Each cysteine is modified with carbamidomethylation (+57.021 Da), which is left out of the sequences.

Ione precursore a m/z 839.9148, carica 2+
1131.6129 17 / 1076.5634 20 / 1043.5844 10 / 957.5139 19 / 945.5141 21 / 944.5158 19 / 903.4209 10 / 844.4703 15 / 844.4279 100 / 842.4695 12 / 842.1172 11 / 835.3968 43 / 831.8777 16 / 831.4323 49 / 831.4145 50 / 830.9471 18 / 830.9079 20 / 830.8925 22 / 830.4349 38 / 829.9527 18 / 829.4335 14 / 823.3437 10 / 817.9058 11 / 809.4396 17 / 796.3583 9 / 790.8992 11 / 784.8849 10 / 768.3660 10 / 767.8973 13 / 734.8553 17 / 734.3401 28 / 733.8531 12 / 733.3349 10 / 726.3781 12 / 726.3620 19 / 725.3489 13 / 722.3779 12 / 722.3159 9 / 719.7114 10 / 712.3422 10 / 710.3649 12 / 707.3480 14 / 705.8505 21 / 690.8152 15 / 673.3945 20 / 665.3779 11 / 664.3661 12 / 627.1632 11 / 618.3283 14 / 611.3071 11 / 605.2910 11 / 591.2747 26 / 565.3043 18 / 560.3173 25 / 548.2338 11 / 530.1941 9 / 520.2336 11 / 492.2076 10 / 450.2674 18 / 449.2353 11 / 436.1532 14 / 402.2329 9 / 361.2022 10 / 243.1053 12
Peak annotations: 361.2022 y2 +WR; 618.3283 y5 +SVA; 844.4279 y7 +PE; 957.5139 y8 +L; 591.2747 b5; 722.3159 b6 +M; 835.3968 b7 +L; 830.9079 precursor-H2O^2
ID: KAFEDMLPESVAWR (prob. 90%)
PTMs: none | Elemental formula: C76H115N19O22S | Calculated mass: 1677.8185 Da | Precursor error: -2.0 ppm | Share of listed intensity explained: 22% | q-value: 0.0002 | Measured neutral mass: 1677.815 Da | Stretches of unproven order: K1-D5, P8-E9, S10-A12, W13-R14

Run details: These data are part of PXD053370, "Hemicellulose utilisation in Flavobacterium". The sample was sourced from Flavobacterium sp. F52. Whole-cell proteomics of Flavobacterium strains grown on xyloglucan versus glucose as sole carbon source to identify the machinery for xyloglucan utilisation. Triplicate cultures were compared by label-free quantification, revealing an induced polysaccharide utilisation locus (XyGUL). The sample: material: whole cells; medium: minimal A medium with glucose. Digestion of the proteins employed trypsin. Instrument for these spectra: Orbitrap Fusion.